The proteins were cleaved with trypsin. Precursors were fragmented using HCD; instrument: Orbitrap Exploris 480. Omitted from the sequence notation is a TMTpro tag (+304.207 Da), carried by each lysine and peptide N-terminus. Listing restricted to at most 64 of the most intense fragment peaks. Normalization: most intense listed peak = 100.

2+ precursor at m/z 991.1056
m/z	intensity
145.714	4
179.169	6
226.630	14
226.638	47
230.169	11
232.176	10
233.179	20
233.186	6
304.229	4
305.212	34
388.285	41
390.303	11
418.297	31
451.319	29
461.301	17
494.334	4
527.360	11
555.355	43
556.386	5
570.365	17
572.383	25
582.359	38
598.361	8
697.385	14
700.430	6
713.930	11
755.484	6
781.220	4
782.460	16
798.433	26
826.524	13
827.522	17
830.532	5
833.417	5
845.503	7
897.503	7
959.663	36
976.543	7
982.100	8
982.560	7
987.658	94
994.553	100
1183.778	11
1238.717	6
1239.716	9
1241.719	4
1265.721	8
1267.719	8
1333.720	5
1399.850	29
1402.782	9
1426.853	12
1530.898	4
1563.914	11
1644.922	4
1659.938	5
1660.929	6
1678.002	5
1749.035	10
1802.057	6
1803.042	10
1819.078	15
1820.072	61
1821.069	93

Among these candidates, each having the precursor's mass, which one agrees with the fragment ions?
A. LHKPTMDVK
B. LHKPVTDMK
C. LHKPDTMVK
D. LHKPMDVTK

(B)
Count of matched b and y ions: 11 for A, 17 for B, 11 for C and 11 for D.

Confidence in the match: 99%
Labelled peaks:
305.212,tag ion
390.303,a1
418.297,b1
451.319,y1
527.360,a2
555.355,b2
570.365,internal HK
582.359,y2
697.385,y3
700.430,b7(2+)
713.930,y7(2+)
782.460,y8(2+)
798.433,y4
897.503,y5
959.663,a3
976.543,y6-H2O
982.100,p-H2O(2+)
987.658,b3
994.553,y6
1183.778,b5
1399.850,b7
1426.853,y7
1530.898,b8
1563.914,y8